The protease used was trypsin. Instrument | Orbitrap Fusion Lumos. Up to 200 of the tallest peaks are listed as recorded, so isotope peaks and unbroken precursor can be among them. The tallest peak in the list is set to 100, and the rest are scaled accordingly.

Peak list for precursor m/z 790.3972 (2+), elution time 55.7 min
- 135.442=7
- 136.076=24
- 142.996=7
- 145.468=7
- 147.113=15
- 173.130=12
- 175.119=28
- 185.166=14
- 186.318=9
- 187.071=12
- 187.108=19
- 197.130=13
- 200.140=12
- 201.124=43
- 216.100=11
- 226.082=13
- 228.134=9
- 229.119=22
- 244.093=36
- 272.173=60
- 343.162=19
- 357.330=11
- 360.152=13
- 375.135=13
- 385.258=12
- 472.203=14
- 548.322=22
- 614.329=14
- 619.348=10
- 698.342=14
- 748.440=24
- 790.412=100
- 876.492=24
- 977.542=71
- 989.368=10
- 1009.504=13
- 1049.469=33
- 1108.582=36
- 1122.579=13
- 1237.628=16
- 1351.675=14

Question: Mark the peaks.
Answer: 175.119: y1 | 272.173: y2 | 385.258: y3 | 548.322: y4 | 748.440: y6 | 876.492: y7 | 977.542: y8 | 1108.582: y9 | 1237.628: y10 | 1351.675: y11 | 229.119: b2 | 343.162: b3 | 472.203: b4 | 201.124: a2 | 200.140: int IN-CO | 216.100: int QS | 226.082: int NE-H2O | 228.134: int IN | 244.093: int NE | 375.135: int NEM | 136.076: imm. Y

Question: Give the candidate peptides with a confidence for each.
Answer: DINEMTQSIYIPR
How sure: almost certain

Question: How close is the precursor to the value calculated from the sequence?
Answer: Calc. m/z 790.3929, error +5.5 ppm.